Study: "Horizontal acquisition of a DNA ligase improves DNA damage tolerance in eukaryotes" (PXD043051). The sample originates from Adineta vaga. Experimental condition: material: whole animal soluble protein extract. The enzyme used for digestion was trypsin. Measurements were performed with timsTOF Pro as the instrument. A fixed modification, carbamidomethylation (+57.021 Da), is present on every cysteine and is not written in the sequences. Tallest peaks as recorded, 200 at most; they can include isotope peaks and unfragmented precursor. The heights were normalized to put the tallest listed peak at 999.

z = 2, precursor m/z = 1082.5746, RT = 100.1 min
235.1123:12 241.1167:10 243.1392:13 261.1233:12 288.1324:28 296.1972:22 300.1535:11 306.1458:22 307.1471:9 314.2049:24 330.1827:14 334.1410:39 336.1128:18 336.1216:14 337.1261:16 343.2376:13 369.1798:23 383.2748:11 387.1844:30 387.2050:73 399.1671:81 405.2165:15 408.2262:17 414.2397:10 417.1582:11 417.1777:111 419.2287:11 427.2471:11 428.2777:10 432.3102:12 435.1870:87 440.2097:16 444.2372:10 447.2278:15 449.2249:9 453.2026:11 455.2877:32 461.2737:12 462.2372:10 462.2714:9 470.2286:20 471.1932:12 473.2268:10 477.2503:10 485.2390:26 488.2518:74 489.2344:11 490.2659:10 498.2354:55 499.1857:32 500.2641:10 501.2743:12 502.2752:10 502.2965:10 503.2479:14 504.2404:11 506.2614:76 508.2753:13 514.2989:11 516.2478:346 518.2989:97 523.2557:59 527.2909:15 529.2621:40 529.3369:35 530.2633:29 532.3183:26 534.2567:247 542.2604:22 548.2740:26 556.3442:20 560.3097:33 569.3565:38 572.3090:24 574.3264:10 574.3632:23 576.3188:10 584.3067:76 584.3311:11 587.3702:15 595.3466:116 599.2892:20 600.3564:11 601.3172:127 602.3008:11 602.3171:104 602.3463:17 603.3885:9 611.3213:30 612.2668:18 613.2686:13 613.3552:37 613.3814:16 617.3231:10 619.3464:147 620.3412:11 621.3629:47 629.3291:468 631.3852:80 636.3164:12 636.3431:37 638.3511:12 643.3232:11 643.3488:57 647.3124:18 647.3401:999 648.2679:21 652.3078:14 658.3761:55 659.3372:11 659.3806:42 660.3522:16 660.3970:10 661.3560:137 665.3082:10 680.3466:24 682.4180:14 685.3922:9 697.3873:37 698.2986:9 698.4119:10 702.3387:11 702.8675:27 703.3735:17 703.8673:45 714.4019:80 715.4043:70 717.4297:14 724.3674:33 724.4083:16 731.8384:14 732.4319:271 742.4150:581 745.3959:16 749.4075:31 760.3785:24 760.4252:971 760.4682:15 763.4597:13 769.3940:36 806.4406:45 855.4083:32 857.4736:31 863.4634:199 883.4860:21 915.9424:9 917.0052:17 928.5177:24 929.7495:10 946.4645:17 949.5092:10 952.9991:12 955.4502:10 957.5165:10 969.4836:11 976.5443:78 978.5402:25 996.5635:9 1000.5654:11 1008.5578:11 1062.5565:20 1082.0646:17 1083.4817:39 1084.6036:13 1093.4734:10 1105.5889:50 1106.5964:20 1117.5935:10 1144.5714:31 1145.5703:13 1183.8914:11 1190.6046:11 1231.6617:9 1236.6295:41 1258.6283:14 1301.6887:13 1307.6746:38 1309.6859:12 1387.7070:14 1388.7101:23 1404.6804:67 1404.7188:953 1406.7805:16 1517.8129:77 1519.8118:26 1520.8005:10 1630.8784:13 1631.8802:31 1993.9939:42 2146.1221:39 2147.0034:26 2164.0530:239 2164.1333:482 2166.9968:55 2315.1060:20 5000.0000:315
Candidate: EGFTVLIPAMELGGLLDFNK
ID confidence: 0.99
PTMs: none; Error: +2.8 ppm; Share of listed intensity explained: 60%; Cleavages seen: 15 of 19; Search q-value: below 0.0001; Observed mass: 2163.135 Da
Explained peaks:
  408.2262 y_3 +FNK
  523.2557 y_4 +D
  636.3431 y_5 +L
  749.4075 y_6 +L
  806.4406 y_7 +G
  863.4634 y_8 +G
  976.5443 y_9 +L
  1105.5889 y_10 +E
  1236.6295 y_11 +M
  1307.6746 y_12 +A
  1404.7188 y_13 +P
  702.8675 y_13^2
  1517.8129 y_14 +I
  1630.8784 y_15 +L
  334.1410 b_3 +EGF
  435.1870 b_4 +T
  534.2567 b_5 +V
  647.3401 b_6 +L
  760.4252 b_7 +I
  857.4736 b_8 +P
  928.5177 b_9 +A
  1301.6887 b_12 +MEL
  1387.7070 y_13-NH3
  417.1777 b_4-H2O
  516.2478 b_5-H2O
  629.3291 b_6-H2O
  742.4150 b_7-H2O
  306.1458 a_3
  506.2614 a_5
  619.3464 a_6
  732.4319 a_7
  2164.1333 prec
  300.1535 int(ELG)
  405.2165 int(GFTV)
  461.2737 int(FTVL)
  599.2892 int(PAMELG)
  307.1471 a_3 13C
  703.3735 y_13^2 13C
  1106.5964 y_10 13C